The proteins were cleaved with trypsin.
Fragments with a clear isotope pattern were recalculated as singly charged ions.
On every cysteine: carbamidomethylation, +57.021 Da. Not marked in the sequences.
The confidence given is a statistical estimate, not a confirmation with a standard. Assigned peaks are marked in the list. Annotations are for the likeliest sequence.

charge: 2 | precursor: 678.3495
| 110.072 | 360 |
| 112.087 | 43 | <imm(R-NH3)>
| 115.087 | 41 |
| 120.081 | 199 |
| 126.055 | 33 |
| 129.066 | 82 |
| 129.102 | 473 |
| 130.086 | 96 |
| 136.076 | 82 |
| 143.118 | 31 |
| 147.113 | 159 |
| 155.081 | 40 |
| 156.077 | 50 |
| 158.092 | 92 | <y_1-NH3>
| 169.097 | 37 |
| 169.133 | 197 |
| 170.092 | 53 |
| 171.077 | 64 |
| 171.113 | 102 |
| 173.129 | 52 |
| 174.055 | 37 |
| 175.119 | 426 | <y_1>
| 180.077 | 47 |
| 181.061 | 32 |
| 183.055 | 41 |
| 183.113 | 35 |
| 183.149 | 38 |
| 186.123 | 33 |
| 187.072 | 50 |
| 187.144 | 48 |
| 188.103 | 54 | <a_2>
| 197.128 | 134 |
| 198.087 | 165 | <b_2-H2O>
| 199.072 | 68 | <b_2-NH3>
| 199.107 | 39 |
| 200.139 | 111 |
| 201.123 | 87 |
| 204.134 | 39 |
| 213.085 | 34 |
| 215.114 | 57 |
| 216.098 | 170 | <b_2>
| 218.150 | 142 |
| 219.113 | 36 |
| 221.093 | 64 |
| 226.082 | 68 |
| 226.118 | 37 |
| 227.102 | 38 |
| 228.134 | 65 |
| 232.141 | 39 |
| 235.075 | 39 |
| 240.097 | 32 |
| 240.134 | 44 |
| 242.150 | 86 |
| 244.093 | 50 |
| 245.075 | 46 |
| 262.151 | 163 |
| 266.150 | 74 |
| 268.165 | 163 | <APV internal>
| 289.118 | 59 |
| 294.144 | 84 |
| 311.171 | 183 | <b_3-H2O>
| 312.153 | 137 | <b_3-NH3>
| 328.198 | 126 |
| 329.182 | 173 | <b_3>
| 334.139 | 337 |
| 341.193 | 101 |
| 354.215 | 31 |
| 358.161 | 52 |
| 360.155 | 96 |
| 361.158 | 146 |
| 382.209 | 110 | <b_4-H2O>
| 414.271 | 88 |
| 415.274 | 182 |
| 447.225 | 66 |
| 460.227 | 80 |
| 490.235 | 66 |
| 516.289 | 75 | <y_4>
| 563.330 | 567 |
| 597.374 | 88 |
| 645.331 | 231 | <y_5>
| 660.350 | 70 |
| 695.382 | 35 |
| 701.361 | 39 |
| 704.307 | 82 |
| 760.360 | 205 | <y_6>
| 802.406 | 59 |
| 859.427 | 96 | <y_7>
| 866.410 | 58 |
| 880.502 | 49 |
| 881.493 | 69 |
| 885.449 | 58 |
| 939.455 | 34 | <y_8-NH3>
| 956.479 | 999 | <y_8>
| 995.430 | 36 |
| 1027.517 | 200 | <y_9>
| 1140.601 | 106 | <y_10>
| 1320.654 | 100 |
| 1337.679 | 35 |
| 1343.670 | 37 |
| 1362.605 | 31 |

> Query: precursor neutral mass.
A neutral mass of 1354.684 Da follows from (m/z − 1.00728) × 2.

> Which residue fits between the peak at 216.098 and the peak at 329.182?
Observed 113.084, residue mass 113.084, matched to leucine or isoleucine (L/I).

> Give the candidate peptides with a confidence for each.
QSLAPVDENVQR
Posterior probability: 0.99
Also possible: nothing close

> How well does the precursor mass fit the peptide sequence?
+0.3 ppm, based on a calculated m/z of 678.3493.

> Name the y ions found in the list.
y1, y4, y5, y6, y7, y8, y9 and y10.

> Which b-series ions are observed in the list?
b2 and b3.